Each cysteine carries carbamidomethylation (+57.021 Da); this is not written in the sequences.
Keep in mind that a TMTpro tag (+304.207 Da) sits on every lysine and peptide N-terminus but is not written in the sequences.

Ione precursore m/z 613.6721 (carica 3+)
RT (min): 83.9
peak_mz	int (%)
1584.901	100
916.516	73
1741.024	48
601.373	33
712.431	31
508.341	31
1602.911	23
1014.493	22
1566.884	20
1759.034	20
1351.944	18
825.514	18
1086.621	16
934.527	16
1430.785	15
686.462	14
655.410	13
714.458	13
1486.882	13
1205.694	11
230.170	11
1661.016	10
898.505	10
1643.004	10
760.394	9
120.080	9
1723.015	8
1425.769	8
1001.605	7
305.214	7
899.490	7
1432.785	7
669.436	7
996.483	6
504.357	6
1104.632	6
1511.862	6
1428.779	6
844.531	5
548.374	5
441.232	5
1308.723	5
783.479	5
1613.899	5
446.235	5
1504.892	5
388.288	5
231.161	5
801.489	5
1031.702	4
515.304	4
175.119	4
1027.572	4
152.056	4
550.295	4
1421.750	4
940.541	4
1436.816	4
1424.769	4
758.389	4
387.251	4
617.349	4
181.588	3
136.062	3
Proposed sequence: RAS[Phospho]LSDIGFGK
Assignment confidence: 0.98
Calculated monoisotopic mass: 1837.9948 Da
Precursor error: -0.2 ppm
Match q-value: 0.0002
Protein: Cyclin-dependent kinase 18 (Cdk18, Q04899)
Neutral mass: 1837.994 Da
Identified fragments:
m/z 508.341: y2
m/z 655.410: y3
m/z 712.431: y4
m/z 825.514: y5
m/z 940.541: y6
m/z 1027.572: y7
m/z 231.161: b1^2
m/z 1014.493: b6
m/z 601.373: b3-H3PO4
m/z 714.458: b4-H3PO4
m/z 801.489: b5-H3PO4
m/z 441.232: b5-H2O^2
m/z 916.516: b6-H3PO4
m/z 996.483: b6-H2O
m/z 515.304: b7-H3PO4^2
m/z 1086.621: b8-H3PO4
m/z 617.349: b9-H3PO4^2
m/z 504.357: a2
m/z 120.080: imm F
m/z 305.214: cleaved tag

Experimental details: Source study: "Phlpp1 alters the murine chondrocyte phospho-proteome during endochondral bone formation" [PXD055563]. The origin of the sample is Mus musculus. Conditions of this sample: material: chondrocytes; extract: phosphopeptide enriched (Fe-NTA); fraction: 06. Enzyme used for proteolysis: trypsin. Tandem mass spectra were obtained on Orbitrap Fusion Lumos.